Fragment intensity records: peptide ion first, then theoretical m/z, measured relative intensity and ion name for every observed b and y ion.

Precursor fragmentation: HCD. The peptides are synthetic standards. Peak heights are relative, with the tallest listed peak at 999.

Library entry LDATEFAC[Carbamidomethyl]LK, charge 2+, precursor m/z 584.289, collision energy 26
  147.113=50 y_1
  229.118=490 b_2
  260.197=30 y_2
  300.155=160 b_3
  401.203=60 b_4
  420.228=70 y_3
  470.234=50 y_8^2
  491.265=160 y_4
  530.246=40 b_5
  638.333=390 y_5
  767.376=440 y_6
  868.423=400 y_7
  939.460=999 y_8
  1054.487=340 y_9

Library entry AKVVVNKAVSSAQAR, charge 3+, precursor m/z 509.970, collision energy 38
  175.119=210 y_1
  200.139=490 b_2
  246.156=50 y_2
  299.208=260 b_3
  374.215=70 y_3
  398.276=70 b_4
  405.763=10 b_8^2
  445.252=140 y_4
  459.262=140 y_9^2
  497.345=30 b_5
  516.283=160 y_10^2
  532.284=430 y_5
  565.817=120 y_11^2
  611.388=140 b_6
  615.352=130 y_12^2
  619.316=999 y_6
  664.886=100 y_13^2
  718.384=789 y_7
  739.482=30 b_7
  789.421=769 y_8
  810.520=20 b_8
  917.516=160 y_9
  1031.559=210 y_10
  1130.628=80 y_11

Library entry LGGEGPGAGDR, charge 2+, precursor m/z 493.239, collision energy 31
  171.113=220 b_2
  175.119=120 y_1
  228.134=200 b_3
  286.643=190 y_6^2
  290.146=20 y_2
  315.154=200 y_7^2
  347.167=180 y_3
  357.177=110 b_4
  379.675=10 y_8^2
  408.186=40 y_9^2
  414.198=30 b_5
  418.204=80 y_4
  436.696=50 y_10^2
  475.226=140 y_5
  572.279=649 y_6
  629.300=999 y_7
  639.310=10 b_8
  758.343=120 y_8
  815.364=330 y_9
  872.386=759 y_10

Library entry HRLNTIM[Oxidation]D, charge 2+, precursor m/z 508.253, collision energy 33
  134.045=40 y_1
  261.151=40 b_4^2
  281.080=999 y_2
  294.167=180 b_2
  311.675=529 b_5^2
  368.217=420 b_6^2
  394.164=60 y_3
  407.251=30 b_3
  441.734=390 b_7^2
  521.294=140 b_4
  622.342=729 b_5
  735.426=859 b_6
  878.440=60 y_7

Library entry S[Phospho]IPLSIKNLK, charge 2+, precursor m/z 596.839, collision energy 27
  147.113=10 y_1
  281.090=10 b_2
  374.240=10 y_3
  456.797=999 y_8^2
  502.335=20 y_4
  513.340=30 y_9^2
  615.419=20 y_5
  702.451=80 y_6
  815.535=30 y_7
  912.588=150 y_8

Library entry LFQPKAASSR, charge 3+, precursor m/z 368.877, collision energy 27
  175.119=70 y_1
  261.160=60 b_2
  262.151=30 y_2
  310.180=110 y_6^2
  349.183=110 y_3
  358.706=689 y_7^2
  389.218=40 b_3
  420.220=210 y_4
  422.735=30 y_8^2
  491.257=480 y_5
  496.270=410 y_9^2
  619.352=220 y_6
  716.405=999 y_7

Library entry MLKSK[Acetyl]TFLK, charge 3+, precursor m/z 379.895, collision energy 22
  147.113=80 y_1
  245.132=30 b_2
  260.197=30 y_2
  407.265=30 y_3
  447.276=380 y_7^2
  503.818=999 y_8^2
  508.313=40 y_4
  678.419=10 y_5
  765.451=160 y_6
  878.480=20 b_7

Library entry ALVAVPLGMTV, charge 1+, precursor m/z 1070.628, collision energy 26
  284.197=50 b_3
  355.234=250 b_4
  454.302=160 b_5
  551.355=30 b_6
  617.333=999 y_6
  664.439=20 b_7
  716.401=80 y_7
  721.461=30 b_8
  787.438=20 y_8
  852.501=70 b_9
  953.549=30 b_10

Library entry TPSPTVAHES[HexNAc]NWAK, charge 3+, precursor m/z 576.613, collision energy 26
  147.113=135 y_1
  199.108=702 b_2
  218.150=40 y_2
  286.140=216 b_3
  537.746=27 y_7^2
  673.323=40 y_10^2
  721.849=877 y_11^2
  765.365=999 y_12^2
  808.384=40 y_5
  813.892=283 y_13^2
  937.426=94 y_6
  1074.485=27 y_7
  1145.522=27 y_8

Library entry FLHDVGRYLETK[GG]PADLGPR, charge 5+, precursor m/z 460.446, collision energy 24
  136.589=40 y_2^2
  165.100=50 y_3^2
  175.119=80 y_1
  199.613=20 b_3^2
  221.642=50 y_4^2
  257.126=40 b_4^2
  261.160=60 b_2
  272.172=350 y_2
  329.193=999 y_3
  363.201=310 y_7^2
  367.866=20 b_9^3
  398.219=80 b_3
  410.880=70 b_10^3
  442.277=529 y_4
  484.270=50 y_8^2
  494.754=70 b_8^2
  513.246=80 b_4
  525.276=90 b_12^3
  551.296=140 b_9^2
  557.304=599 y_5
  557.626=30 b_13^3
  562.969=30 y_14^3
  581.306=80 b_14^3
  615.817=250 b_10^2
  619.648=300 b_15^3
  628.341=130 y_6
  634.334=40 y_16^3
  657.343=150 b_16^3
  666.341=190 b_11^2
  725.394=290 y_7
  787.410=70 b_12^2

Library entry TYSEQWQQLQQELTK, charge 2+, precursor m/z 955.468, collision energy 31
  147.113=370 y_1
  248.160=809 y_2
  265.118=999 b_2
  352.150=410 b_3
  361.245=529 y_3
  481.193=90 b_4
  490.287=539 y_4
  609.251=220 b_5
  618.346=709 y_5
  746.404=799 y_6
  795.331=240 b_6
  823.413=30 y_13^2
  859.488=849 y_7
  923.389=100 b_7
  987.547=869 y_8
  1051.448=90 b_8
  1115.605=809 y_9
  1164.532=90 b_9
  1301.685=909 y_10
  1429.743=180 y_11
  1558.786=80 y_12
  1645.818=180 y_13

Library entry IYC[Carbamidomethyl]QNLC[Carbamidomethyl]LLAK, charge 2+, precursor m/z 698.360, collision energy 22
  147.113=90 y_1
  218.150=200 y_2
  277.155=250 b_2
  331.234=80 y_3
  437.185=180 b_3
  444.318=50 y_4
  560.286=999 y_9^2
  565.244=40 b_4
  604.349=190 y_5
  641.818=509 y_10^2
  679.287=50 b_5
  717.433=120 y_6
  792.371=50 b_6
  831.476=200 y_7
  952.402=30 b_7
  959.534=260 y_8
  1065.486=60 b_8
  1119.565=569 y_9
  1178.570=80 b_9
  1249.607=40 b_10
  1282.628=50 y_10